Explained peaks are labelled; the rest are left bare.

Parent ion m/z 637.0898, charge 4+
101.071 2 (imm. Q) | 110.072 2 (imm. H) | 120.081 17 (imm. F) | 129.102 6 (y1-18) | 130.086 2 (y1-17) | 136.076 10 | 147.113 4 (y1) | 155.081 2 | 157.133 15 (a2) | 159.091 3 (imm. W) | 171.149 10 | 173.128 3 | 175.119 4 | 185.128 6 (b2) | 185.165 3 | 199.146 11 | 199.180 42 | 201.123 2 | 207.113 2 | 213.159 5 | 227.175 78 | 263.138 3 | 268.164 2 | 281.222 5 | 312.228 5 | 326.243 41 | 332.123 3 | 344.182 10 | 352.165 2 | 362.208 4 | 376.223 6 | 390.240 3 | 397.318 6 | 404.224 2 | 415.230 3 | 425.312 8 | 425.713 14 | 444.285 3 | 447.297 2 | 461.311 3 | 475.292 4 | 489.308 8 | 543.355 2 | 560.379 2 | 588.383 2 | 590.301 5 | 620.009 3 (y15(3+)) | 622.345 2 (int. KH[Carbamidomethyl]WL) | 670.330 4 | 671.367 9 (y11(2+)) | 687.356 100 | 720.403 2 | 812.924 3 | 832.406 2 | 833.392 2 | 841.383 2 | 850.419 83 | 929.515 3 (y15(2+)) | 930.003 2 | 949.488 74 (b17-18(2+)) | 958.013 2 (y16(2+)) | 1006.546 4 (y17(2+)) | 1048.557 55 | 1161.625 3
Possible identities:
#1 ALDSFPGPPKH[Carbamidomethyl]WLFGHALEIQK (doubtful, 20%)
#2 ALDSFPGPPK[Carbamidomethyl]HWLFGHALEIQK (doubtful, 10%)
#3 ALDSFPGPPKHWLFGH[Carbamidomethyl]ALEIQK (doubtful, 5%)
Positional isomers that this scan does not fully resolve.
Measured neutral mass: 2544.330 Da

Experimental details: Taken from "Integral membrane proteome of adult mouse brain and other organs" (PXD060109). Sample origin: Mus musculus. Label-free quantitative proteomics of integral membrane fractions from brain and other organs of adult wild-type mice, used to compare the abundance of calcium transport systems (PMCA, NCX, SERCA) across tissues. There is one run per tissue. Conditions of this sample: genotype: wild type; material: kidney; extract: integral membrane fraction (carbonate-extracted); time: adult. The peptides result from digestion with trypsin.